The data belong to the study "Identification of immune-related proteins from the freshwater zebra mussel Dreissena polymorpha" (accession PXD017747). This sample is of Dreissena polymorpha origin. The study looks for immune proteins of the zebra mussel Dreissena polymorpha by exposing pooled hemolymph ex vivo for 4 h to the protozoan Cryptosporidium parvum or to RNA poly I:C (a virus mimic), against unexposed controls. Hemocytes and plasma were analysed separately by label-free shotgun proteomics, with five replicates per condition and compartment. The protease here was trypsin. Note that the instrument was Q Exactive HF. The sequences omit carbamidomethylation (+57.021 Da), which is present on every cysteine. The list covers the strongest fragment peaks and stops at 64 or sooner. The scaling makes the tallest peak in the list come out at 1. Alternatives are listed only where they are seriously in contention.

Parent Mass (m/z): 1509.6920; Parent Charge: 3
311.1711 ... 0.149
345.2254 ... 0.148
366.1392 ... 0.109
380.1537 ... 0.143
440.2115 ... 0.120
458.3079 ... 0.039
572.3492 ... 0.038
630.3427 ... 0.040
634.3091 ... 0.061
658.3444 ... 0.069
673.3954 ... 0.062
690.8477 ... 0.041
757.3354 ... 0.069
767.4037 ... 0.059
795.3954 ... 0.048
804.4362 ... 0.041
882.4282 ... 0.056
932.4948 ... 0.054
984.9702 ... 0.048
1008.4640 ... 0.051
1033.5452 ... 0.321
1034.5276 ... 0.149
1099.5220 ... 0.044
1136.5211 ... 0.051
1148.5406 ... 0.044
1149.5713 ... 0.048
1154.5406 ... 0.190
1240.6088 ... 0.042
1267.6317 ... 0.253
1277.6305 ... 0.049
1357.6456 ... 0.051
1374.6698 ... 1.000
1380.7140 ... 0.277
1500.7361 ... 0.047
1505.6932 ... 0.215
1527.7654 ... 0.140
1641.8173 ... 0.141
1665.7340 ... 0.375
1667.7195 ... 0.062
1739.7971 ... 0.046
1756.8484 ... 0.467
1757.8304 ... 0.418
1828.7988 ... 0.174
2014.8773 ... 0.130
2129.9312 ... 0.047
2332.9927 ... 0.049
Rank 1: MYLLHHSGSQILFNDPNVETTDWYCMPEDTQMTNIIGR
How sure: confident
Formula: C197H296N52O63S4 | Calculated mass: 4526.0440 Da | Matched intensity: 80% | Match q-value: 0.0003 | Precursor neutral mass: 4526.054 Da | Residues whose order the peaks leave open: M1-H5, G8-Q10, P16-T21, E28-D29, I36-R38
Peak labels:
  311.1711 int(PNV)
  345.2254 y3
  440.2115 int(PNVE)
  458.3079 y4
  572.3492 y5
  630.3427 a5
  634.3091 b11 2+
  658.3444 b5
  673.3954 y6
  690.8477 b12 2+
  767.4037 a6
  795.3954 b6
  804.4362 y7
  882.4282 b7
  932.4948 y8
  1008.4640 b9-H2O
  1033.5452 y9
  1136.5211 b10-H2O
  1154.5406 b10
  1267.6317 b11
  1277.6305 y11
  1357.6456 y12-NH3
  1374.6698 y12
  1380.7140 b12
  1505.6932 y13
  1527.7654 b13
  1641.8173 b14
  1665.7340 y14
  1739.7971 b15-NH3
  1756.8484 b15
  1828.7988 y15
  2014.8773 y16
  2129.9312 y17